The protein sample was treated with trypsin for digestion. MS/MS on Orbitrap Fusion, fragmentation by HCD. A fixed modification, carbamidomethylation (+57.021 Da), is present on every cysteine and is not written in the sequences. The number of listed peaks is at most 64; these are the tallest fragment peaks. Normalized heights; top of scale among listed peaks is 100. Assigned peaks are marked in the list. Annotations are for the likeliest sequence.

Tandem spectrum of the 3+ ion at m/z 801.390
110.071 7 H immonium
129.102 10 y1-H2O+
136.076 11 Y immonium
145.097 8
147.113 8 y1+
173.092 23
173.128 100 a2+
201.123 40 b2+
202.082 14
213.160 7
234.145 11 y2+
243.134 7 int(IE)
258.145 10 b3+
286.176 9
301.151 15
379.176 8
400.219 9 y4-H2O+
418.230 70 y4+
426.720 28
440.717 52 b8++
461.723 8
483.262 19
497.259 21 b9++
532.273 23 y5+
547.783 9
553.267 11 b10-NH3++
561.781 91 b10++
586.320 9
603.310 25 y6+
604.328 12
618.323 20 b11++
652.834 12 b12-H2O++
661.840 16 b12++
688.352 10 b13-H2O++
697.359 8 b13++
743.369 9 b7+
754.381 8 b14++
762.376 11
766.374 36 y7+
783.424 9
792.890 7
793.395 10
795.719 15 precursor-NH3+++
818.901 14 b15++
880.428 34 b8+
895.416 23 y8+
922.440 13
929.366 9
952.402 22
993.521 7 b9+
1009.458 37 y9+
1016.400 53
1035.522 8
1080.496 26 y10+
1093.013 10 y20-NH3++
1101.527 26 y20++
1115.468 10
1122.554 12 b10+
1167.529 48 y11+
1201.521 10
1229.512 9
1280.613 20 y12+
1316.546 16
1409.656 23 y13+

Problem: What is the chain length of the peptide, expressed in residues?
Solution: Number of residues: 22.

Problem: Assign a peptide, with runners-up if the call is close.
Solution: SLGENKNHIEISANEYANPSSK
Reliability: 0.99
Close rivals: none found